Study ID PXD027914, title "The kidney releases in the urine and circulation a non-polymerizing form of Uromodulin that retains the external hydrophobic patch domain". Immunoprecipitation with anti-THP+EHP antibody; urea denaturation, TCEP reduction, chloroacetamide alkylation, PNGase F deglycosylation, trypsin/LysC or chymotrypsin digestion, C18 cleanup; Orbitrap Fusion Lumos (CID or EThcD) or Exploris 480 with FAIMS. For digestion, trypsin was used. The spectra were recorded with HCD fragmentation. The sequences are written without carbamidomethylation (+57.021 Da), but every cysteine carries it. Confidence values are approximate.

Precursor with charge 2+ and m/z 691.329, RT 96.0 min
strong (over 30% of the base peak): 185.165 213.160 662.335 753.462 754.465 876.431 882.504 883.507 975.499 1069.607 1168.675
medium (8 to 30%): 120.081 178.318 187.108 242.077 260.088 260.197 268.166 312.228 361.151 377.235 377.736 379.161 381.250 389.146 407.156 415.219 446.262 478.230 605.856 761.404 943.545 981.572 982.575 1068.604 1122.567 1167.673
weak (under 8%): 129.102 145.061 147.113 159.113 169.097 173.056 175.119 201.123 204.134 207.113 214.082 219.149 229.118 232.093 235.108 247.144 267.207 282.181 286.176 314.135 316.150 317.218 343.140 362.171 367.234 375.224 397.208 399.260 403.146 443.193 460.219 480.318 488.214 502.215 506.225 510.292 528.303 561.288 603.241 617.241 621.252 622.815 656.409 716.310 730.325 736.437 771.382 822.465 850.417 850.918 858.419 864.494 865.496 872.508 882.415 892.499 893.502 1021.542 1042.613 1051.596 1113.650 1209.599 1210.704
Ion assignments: 147.11 -> y1 +K | 260.20 -> y2 +L | 375.22 -> y3 +D | 446.26 -> y4 +A | 561.29 -> y5 +D | 662.34 -> y6 +T | 761.40 -> y7 +V | 876.43 -> y8 +D | 975.50 -> y9 +V | 1122.57 -> y10 +F | 1209.60 -> y11 +S | 173.06 -> b2 +N(deam)G | 260.09 -> b3 +S | 407.16 -> b4 +F | 506.23 -> b5 +V | 621.25 -> b6 +D | 129.10 -> y1-H2O | 858.42 -> y8-H2O | 242.08 -> b3-H2O | 389.15 -> b4-H2O | 488.21 -> b5-H2O | 603.24 -> b6-H2O | 145.06 -> a2 | 232.09 -> a3 | 379.16 -> a4 | 478.23 -> a5 | 316.15 -> int DVT | 362.17 -> int FVD | 403.15 -> int TDAD | 415.22 -> int VDVT | 120.08 -> imm F
Possible identities:
1) N(deam)GSFVDVTDADLK: 0.99
Mods: deamidation on N1
Explained intensity: 34%
Bond coverage: 11 of 12
Residues the ladder does not order: N1-G2